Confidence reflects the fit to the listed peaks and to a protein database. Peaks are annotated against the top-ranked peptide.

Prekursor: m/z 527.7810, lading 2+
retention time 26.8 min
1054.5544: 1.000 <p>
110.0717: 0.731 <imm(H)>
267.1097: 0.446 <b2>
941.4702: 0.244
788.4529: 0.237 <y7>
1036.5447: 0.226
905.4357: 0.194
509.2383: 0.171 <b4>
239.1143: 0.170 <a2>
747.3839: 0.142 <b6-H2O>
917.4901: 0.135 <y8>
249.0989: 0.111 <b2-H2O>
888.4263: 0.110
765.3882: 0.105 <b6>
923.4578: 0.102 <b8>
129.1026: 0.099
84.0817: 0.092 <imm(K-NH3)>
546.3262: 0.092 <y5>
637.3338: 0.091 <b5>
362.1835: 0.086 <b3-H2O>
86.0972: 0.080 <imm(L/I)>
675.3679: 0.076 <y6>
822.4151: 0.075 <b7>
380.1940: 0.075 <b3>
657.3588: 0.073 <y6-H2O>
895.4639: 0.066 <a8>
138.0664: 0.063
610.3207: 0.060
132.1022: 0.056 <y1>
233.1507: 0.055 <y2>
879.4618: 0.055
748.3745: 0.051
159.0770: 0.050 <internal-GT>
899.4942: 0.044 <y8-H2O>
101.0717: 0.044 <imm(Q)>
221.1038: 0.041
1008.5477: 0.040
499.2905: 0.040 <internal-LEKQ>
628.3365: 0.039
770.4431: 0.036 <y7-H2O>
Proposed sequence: HELEKQGTI - 0.99
PTMs: none
Molecular formula: C45H75N13O16
Calculated monoisotopic mass: 1053.5455 Da
Precursor mass error: +1.9 ppm
Intensity explained: 79%
Backbone bonds with an ion: 8 of 8
Taxon: Homo sapiens
Order not shown by the fragments: none

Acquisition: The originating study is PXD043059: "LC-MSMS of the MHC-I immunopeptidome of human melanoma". The sample analysed here came from Homo sapiens. The sample: extract: MHC class I immunoprecipitated peptides. Keep in mind that nobody digested this sample with a protease before measuring it. The instrument was orbitrap.